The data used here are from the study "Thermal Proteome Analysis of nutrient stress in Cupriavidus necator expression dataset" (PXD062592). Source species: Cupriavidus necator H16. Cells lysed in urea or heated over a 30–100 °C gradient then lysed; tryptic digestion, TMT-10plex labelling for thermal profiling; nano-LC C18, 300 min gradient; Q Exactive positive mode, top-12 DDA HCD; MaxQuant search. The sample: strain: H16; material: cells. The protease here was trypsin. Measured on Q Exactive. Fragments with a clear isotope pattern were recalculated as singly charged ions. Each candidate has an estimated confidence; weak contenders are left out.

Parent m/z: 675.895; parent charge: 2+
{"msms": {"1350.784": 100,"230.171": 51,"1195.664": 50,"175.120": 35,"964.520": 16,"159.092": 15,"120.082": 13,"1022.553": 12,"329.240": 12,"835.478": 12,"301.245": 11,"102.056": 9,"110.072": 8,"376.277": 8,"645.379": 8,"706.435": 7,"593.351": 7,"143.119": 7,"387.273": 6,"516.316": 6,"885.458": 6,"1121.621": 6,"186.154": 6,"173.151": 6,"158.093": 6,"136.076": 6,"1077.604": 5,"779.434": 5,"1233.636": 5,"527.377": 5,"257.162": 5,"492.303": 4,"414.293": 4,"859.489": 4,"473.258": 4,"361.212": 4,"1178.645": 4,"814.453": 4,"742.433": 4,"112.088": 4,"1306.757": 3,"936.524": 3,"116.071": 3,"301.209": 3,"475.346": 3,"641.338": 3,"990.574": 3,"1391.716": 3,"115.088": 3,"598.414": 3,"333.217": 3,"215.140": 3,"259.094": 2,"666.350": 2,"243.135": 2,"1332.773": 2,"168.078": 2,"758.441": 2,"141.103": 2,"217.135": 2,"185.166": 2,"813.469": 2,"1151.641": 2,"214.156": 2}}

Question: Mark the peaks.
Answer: 102.056 -> imm. E | 112.088 -> imm. R-NH3 | 136.076 -> imm. Y | 158.093 -> y1-NH3 | 175.120 -> y1 | 230.171 -> tag ion | 257.162 -> y2-NH3 | 301.245 -> a1 | 329.240 -> b1 | 387.273 -> y3 | 492.303 -> b2 | 516.316 -> y4 | 593.351 -> b3 | 706.435 -> b4 | 758.441 -> y6 | 835.478 -> b5 | 859.489 -> y7 | 936.524 -> a6 | 964.520 -> b6 | 1022.553 -> y8 | 1077.604 -> b7 | 1350.784 -> precursor

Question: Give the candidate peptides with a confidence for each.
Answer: [+229.1629]-VYTLEELVR - 99%

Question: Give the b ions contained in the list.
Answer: b1, b2, b3, b4, b5, b6 and b7.

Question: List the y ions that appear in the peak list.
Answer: y1, y3, y4, y6, y7 and y8.

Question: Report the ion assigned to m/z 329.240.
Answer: The identity of the m/z 329.240 peak is b1: the first residue (V), charge 1+.